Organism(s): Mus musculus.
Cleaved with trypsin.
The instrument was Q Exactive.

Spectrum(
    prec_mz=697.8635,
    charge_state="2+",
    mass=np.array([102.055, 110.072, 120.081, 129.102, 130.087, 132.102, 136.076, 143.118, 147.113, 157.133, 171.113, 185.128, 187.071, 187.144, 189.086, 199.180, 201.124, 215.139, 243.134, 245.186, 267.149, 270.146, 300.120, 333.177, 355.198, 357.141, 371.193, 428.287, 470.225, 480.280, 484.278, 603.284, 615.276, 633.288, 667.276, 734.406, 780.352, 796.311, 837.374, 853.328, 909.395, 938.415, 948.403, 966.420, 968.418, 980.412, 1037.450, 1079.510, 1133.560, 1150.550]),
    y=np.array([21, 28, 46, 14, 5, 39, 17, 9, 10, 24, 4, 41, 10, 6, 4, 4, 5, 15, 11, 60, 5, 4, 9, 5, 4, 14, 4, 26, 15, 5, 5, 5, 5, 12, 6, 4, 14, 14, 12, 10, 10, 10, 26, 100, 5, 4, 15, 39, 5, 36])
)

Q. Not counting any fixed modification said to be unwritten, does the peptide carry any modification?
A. No, none.

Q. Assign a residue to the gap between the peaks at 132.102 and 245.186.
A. It works out to 113.084, which fits leucine or isoleucine (L/I) (residue mass 113.084).

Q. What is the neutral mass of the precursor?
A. Mass (neutral) 1393.712 Da, computed as (m/z − 1.00728) × 2.

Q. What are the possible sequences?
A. LGPSDYFGEIALL, probability 0.99

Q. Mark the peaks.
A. b9 (966.420); y2 (245.186); immonium F (120.081); IA internal (185.128); y1 (132.102); b10 (1079.510); b11 (1150.550); b9-H2O (948.403); IA-CO internal (157.133); immonium E (102.055); immonium Y (136.076); EI-CO internal (215.139); b5 (470.225); GPSD internal (357.141); b7 (780.352); b6 (633.288); b8 (837.374); EI internal (243.134); GE internal (187.071); a2 (143.118); PSD internal (300.120); PSDYFG internal (667.276); b6-H2O (615.276); b2 (171.113); b4 (355.198); GEIA internal (371.193)

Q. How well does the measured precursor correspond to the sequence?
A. The m/z should be 697.8637 in theory, so the error is -0.3 ppm.

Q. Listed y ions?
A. y1 and y2.

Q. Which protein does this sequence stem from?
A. cAMP-dependent protein kinase type I-beta regulatory subunit (Prkar1b, P12849), residues 318 to 330; it is shared, with other genes numbering 1.

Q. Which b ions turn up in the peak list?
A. b2, b4, b5, b6, b7, b8, b9, b10 and b11.